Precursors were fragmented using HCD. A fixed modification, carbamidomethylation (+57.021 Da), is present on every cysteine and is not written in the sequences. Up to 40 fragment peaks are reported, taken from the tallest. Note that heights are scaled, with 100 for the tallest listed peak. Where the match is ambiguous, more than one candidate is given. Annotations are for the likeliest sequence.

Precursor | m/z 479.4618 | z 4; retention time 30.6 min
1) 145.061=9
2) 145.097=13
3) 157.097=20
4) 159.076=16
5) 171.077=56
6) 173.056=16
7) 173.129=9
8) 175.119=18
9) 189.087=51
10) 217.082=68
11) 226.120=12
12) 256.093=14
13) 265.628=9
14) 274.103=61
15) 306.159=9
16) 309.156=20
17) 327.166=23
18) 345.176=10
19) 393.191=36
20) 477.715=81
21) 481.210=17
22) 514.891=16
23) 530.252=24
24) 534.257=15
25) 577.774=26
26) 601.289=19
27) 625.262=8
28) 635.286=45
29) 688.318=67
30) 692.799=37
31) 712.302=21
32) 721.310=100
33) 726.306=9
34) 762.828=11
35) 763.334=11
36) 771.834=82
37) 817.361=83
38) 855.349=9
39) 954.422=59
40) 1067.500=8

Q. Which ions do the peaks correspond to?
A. 145.06 -> int. DG-CO, 157.10 -> int. GV, 159.08 -> int. TG, 173.06 -> int. DG, 175.12 -> y1+, 189.09 -> a2+, 217.08 -> b2+, 256.09 -> b3-H2O+, 265.63 -> y4++, 274.10 -> b3+, 306.16 -> y2+, 393.19 -> y3+, 477.72 -> y8++, 481.21 -> y13+++, 514.89 -> y14+++, 530.25 -> y4+, 534.26 -> y9++, 577.77 -> y10++, 601.29 -> y5+, 635.29 -> y11++, 688.32 -> y6+, 692.80 -> y12++, 712.30 -> y13-H2O++, 721.31 -> y13++, 762.83 -> y14-H2O++, 763.33 -> y14-H2O++ 13C, 771.83 -> y14++, 817.36 -> y7+, 954.42 -> y8+, 1067.50 -> y9+

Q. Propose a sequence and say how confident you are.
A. TDGVTGN[Deamidated]DSLHESAHSMR [confident, 99%]

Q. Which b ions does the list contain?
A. b2 and b3.

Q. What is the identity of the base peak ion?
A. m/z 721.310 is y13++: the last 13 residues (GNDSLHESAHSMR), charge 2+.

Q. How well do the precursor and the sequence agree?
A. The m/z should be 479.4616 in theory, so the error is +0.4 ppm.